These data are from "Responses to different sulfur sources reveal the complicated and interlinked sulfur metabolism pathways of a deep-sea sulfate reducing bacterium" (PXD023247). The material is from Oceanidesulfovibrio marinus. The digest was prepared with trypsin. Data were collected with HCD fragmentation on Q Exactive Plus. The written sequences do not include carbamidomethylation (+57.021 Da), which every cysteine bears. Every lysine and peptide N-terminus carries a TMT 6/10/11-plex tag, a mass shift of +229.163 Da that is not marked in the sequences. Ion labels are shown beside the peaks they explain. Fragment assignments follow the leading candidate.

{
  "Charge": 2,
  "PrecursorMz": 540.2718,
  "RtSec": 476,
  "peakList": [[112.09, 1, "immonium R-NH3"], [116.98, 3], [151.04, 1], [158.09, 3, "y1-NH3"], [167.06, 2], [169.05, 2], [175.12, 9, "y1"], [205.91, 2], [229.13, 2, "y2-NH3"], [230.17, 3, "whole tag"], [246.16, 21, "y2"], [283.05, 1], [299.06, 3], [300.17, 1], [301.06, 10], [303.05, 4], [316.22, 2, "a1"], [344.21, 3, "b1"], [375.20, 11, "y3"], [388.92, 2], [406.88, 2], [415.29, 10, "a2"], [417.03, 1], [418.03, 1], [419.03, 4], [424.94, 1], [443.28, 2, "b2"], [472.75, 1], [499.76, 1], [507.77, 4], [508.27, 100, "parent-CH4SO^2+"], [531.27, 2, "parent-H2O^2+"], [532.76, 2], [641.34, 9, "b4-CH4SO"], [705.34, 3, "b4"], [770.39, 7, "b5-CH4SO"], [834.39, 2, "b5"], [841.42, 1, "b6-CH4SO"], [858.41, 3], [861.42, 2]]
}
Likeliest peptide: NVM[Oxidation]DEAR, near certain
Modifications: oxidation on M3
Chemical formula: C40[13C]4H75N12[15N]O16S
Theoretical neutral mass: 1078.5280 Da
Mass error: +1.0 ppm
Explained intensity: 78%
Protein match: Ferrous iron transport protein B (feoB, A0ABX6NGD5)
Position in protein: 117-123
Organism: Oceanidesulfovibrio marinus
Observed mass: 1078.529 Da
Specificity: one end was not made by the enzyme
Order not fixed by the main ion series: M3-D4